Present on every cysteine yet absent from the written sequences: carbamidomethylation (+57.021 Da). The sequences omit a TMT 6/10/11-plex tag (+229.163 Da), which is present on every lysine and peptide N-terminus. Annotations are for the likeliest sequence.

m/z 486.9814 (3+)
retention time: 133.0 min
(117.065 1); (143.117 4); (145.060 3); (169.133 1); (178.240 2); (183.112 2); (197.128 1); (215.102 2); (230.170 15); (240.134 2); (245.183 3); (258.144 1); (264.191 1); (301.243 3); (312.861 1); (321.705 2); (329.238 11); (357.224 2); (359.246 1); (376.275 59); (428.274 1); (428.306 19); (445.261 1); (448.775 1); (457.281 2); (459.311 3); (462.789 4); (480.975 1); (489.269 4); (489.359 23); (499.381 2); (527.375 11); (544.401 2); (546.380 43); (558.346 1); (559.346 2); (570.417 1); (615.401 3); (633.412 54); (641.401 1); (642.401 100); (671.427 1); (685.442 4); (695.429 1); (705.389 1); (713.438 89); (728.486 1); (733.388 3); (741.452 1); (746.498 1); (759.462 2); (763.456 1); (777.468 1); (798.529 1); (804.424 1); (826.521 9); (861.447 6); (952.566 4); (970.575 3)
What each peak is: 376.275 y(1) +K, 489.359 y(2) +L, 245.183 y(2) 2+, 546.380 y(3) +G, 633.412 y(4) +S, 746.498 y(5) +L, 329.238 b(1) +V, 428.306 b(2) +V, 527.375 b(3) +V, 642.401 b(4) +D, 713.438 b(5) +A, 826.521 b(6) +L, 970.575 b(8) +SG, 359.246 y(1)-NH3, 615.401 y(4)-H2O, 728.486 y(5)-H2O, 695.429 b(5)-H2O, 952.566 b(8)-H2O, 301.243 a(1), 499.381 a(3), 685.442 a(5), 798.529 a(6), 480.975 precursor-H2O 3+, 117.065 int. SG-CO, 145.060 int. SG, 215.102 int. VD, 240.134 int. LSG-H2O, 258.144 int. LSG, 230.170 whole tag
Putative peptide: VVVDALSGLK (high, 99%)
Molecular formula: C61[13C]8H121N13[15N]2O18 | Calculated mass: 1457.9223 Da | Matched intensity: 89% | Bonds covered: 9 of 9 | Species: Felis catus | Measured neutral mass: 1457.922 Da

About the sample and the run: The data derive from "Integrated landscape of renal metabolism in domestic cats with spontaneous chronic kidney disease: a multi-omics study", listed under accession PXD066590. Species of origin: Felis catus. Enzymatic digestion was performed using trypsin. The data come from Orbitrap Fusion Lumos.